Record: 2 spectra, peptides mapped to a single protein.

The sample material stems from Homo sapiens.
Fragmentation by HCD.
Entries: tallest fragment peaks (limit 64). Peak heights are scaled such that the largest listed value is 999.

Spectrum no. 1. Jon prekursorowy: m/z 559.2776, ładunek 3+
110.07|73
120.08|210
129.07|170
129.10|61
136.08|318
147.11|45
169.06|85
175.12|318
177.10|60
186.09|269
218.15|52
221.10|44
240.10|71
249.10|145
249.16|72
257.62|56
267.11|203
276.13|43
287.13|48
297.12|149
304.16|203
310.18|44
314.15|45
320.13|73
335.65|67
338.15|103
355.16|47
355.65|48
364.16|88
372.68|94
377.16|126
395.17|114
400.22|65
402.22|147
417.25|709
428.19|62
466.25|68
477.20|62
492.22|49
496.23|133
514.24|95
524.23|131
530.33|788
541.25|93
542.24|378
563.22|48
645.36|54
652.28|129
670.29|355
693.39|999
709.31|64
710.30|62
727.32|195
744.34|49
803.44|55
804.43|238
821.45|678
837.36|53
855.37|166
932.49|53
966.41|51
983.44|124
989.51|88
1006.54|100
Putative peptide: EHAGFQGQQYILER, almost certain, 99%
Fragment ions: 693.39 y5; 530.33 y4; 417.25 y3; 821.45 y6; 542.24 b5; 670.29 b6; 136.08 Y immonium; 175.12 y1; 186.09 QG internal; 804.43 y6-17; 120.08 F immonium; 304.16 y2; 267.11 b2; 727.32 b7; 129.07 AG internal; 855.37 b8; 402.22 y6-18^2; 249.10 b2-18; 524.23 b5-18; 652.28 b6-18; 377.16 b4-18; 983.44 b9; 395.17 b4; 338.15 b3; 1006.54 y8; 514.24 a5; 989.51 y8-17; 364.16 b7^2; 110.07 H immonium; 320.13 b3-18; 466.25 y7-18^2; 335.65 b6^2; 400.22 y3-17; 709.31 b7-18; 710.30 b7-17; 428.19 b8^2; 803.44 y6-18; 837.36 b8-18; 932.49 y7-17; 966.41 b9-17; 492.22 b9^2; 355.65 b7-17^2; 287.13 y2-17; 355.16 b7-18^2; 314.15 QGQ internal; 276.13 FQ internal

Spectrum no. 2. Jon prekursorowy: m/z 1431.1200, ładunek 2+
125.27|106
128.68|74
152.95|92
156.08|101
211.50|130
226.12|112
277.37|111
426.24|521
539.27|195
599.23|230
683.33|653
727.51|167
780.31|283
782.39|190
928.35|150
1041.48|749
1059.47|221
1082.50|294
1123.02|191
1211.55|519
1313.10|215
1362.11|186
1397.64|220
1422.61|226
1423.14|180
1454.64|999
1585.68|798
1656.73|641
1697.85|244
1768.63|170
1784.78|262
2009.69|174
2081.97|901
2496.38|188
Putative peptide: GELSDDYPSLQAMGWEGNEVGSFHVH, almost certain, 99%
Fragment ions: 1454.64 y13; 2081.97 y19; 1585.68 y14; 1041.48 y19^2; 683.33 y6; 1656.73 y15; 426.24 PSLQ internal; 1211.55 y11; 1082.50 y10; 780.31 b7; 1784.78 y16; 599.23 b6-18; 1422.61 precursor-17^2; 1059.47 b10-18; 1397.64 y12; 539.27 y4; 1123.02 y20^2; 782.39 y7; 156.08 y1

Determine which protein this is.
Beta-crystallin A4 (CRYBA4, P53673).

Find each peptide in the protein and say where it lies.
EHAGFQGQQYILER (58-71), GELSDDYPSLQAMGWEGNEVGSFHVH (120-145).

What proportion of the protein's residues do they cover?
That is 40 of 196 residues, so 20%.